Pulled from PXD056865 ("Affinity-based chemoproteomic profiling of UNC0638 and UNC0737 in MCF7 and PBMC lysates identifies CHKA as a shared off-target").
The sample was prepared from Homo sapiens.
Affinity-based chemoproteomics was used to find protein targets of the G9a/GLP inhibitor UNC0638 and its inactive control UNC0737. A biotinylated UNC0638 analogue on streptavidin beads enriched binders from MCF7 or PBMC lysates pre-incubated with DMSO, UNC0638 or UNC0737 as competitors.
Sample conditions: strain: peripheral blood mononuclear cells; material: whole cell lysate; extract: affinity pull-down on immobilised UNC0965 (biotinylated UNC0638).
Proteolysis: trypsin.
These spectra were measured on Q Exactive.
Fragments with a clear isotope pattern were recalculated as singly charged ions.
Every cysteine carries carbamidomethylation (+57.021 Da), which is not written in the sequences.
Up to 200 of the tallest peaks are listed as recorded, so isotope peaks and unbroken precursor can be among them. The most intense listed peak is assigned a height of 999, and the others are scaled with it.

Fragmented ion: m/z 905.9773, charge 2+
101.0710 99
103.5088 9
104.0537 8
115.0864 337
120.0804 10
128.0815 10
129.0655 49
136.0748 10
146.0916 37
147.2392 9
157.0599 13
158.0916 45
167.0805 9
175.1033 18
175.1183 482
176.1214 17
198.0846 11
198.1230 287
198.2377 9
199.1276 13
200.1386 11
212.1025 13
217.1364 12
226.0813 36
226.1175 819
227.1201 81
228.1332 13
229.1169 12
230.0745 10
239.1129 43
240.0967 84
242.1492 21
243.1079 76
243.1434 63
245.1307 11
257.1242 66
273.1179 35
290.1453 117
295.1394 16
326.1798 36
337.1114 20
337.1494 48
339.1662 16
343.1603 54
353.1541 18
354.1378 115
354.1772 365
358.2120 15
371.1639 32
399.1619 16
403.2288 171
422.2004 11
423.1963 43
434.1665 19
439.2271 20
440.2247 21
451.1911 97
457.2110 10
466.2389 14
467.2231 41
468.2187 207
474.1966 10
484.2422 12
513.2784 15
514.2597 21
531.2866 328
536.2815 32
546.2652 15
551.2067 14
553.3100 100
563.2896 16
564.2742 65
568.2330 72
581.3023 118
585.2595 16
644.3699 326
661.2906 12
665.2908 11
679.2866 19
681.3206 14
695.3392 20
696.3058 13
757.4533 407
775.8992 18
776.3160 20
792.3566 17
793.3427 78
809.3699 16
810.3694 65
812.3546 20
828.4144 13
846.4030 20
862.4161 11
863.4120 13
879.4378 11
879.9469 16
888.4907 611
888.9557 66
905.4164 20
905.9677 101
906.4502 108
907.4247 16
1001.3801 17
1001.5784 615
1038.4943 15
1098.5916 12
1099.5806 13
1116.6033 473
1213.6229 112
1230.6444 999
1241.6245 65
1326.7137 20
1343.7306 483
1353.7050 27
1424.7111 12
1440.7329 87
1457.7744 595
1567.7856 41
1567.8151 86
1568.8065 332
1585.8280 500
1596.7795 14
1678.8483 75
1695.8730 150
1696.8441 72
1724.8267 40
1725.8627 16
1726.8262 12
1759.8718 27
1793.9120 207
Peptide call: PQQNLNDLMLLQLDR [99%]
Modifications: none
Elemental formula: C77H131N23O25S
Error: -0.4 ppm
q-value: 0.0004
Measured neutral mass: 1809.940 Da
Specificity: one end was not made by the enzyme
Order not shown by the fragments: P1-Q2
Marked peaks: immonium Q at 101.0710, immonium M at 104.0537, y1-NH3 at 158.0916, y1 at 175.1183, y1 M+1 at 176.1214, a2 at 198.1230, a2 M+1 at 199.1276, int NL-CO at 200.1386, int LM-CO at 217.1364, b2 at 226.1175, b2 M+1 at 227.1201, int NL at 228.1332, int DL at 229.1169, int ND at 230.0745, int LQ at 242.1492, int QN at 243.1079, int LM at 245.1307, int QQ at 257.1242, y2-NH3 at 273.1179, y2 at 290.1453, a3 at 326.1798, b3-NH3 at 337.1494, int LND at 343.1603, b3 at 354.1772, int LML at 358.2120, int QQN at 371.1639, y3 at 403.2288, a4 at 440.2247, b4-NH3 at 451.1911, b4 at 468.2187, int NDLM at 474.1966, y4-H2O at 513.2784, y4-NH3 at 514.2597, y4 at 531.2866, a5 at 553.3100, b5-H2O at 563.2896, b5-NH3 at 564.2742, b5 at 581.3023, y5 at 644.3699, b6 at 695.3392, y6 at 757.4533, b7-H2O at 792.3566, b7-NH3 at 793.3427, b7 at 810.3694, y7 at 888.4907, y8 at 1001.5784, y9-H2O at 1098.5916, y9-NH3 at 1099.5806, y9 at 1116.6033, y10-NH3 at 1213.6229, y10 at 1230.6444, y11-NH3 at 1326.7137, y11 at 1343.7306, y12 at 1457.7744, y13-H2O at 1567.8151, y13-NH3 at 1568.8065, y13 at 1585.8280, y14-H2O at 1695.8730